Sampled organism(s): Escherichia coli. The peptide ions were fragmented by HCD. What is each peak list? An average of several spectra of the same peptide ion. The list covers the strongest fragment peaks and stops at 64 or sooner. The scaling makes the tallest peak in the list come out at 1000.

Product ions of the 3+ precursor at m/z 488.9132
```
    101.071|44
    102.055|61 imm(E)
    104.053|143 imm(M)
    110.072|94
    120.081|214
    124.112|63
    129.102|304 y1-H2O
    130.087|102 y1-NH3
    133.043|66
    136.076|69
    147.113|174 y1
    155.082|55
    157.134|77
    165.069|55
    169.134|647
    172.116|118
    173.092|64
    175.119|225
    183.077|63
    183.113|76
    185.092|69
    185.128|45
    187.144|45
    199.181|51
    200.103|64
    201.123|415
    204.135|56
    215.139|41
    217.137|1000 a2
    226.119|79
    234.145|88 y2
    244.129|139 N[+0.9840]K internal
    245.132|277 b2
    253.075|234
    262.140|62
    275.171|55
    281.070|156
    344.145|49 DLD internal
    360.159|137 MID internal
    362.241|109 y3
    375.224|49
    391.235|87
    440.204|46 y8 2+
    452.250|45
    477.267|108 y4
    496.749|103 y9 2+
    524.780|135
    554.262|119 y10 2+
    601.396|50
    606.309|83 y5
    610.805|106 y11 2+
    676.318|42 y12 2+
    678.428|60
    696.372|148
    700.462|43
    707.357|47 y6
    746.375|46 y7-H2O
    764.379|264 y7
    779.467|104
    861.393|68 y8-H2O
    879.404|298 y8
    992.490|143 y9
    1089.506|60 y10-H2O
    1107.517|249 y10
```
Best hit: IMIDLDGTEN[+0.9840]KSK - 99%
Elemental formula: C61H105N15O24S
Intensity explained: 52%
Protein's organism: Escherichia coli
Residues whose order the peaks leave open: none